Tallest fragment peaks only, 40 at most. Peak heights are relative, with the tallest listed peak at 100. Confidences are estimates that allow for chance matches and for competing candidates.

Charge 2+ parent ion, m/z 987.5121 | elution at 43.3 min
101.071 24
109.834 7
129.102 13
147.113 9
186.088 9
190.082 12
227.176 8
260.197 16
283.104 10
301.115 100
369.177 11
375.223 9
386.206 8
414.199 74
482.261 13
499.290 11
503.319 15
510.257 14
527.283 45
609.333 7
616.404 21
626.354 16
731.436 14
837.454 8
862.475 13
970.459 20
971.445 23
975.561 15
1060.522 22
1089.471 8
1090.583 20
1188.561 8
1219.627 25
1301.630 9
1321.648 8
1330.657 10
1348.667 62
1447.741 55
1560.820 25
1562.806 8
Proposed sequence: DGQLLVEEDLMDLKDLK
Confidence: very strong, 99%
Not ruled out: none found
Calculated monoisotopic mass: 1973.0027 Da
Mass error: +3.5 ppm
Bonds covered: 14 of 16
From protein: Biopolymer transport protein ExbD/TolR (Celly_1828, F0RC17)
Observed mass: 1973.010 Da
Peak identities:
101.071 24 imm Q
109.834 7 ?
129.102 13 y1-H2O+
147.113 9 y1+
186.088 9 internal GQ
190.082 12 ?
227.176 8 internal LL
260.197 16 y2+
283.104 10 b3-H2O+
301.115 100 b3+
369.177 11 ?
375.223 9 y3+
386.206 8 a4+
414.199 74 b4+
482.261 13 ?
499.290 11 a5+
503.319 15 y4+
510.257 14 b5-NH3+
527.283 45 b5+
609.333 7 ?
616.404 21 y5+
626.354 16 b6+
731.436 14 y6+
837.454 8 y14++
862.475 13 y7+
970.459 20 ?
971.445 23 ?
975.561 15 y8+
1060.522 22 ?
1089.471 8 ?
1090.583 20 y9+
1188.561 8 ?
1219.627 25 y10+
1301.630 9 ?
1321.648 8 ?
1330.657 10 y11-H2O+
1348.667 62 y11+
1447.741 55 y12+
1560.820 25 y13+
1562.806 8 ?

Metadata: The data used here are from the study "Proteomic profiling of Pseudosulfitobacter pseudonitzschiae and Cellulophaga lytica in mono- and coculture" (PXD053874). The study's record names Cellulophaga lytica and Pseudosulfitobacter pseudonitzschiae. Experimental condition: material: cells from agar colonies; medium: RMAR agar (1.2% agar). Proteins were proteolysed with trypsin. Which instrument and fragmentation? Orbitrap Exploris 480 and HCD.